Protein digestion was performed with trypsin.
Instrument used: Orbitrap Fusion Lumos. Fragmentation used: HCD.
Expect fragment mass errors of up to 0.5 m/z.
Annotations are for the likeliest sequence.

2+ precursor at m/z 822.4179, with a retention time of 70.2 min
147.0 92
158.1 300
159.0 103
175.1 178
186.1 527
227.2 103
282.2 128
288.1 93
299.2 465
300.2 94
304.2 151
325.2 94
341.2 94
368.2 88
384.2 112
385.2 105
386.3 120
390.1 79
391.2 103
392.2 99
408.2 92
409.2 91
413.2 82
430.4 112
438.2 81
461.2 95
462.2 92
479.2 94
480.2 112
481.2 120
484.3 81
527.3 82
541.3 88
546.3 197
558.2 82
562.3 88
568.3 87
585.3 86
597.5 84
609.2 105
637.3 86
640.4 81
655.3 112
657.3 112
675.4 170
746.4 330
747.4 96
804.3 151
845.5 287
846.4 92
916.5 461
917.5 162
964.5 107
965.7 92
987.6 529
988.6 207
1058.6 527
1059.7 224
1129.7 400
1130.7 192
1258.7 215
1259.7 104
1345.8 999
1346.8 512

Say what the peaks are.
mz,ion
158.1,a2+
175.1,y1+
186.1,b2+
282.2,b3-NH3+
299.2,b3+
304.2,y2+
368.2,b4-H2O+
386.3,b4+
546.3,y4+
568.3,b6-H2O+
640.4,b7-NH3+
657.3,b7+
675.4,y5+
746.4,y6+
747.4,y6+ isotope
845.5,y7+
846.4,y7+ isotope
916.5,y8+
917.5,y8+ isotope
987.6,y9+
988.6,y9+ isotope
1058.6,y10+
1059.7,y10+ isotope
1129.7,y11+
1130.7,y11+ isotope
1258.7,y12+
1259.7,y12+ isotope
1345.8,y13+
1346.8,y13+ isotope

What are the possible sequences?
NAISEAAAAVAELEER (almost certain)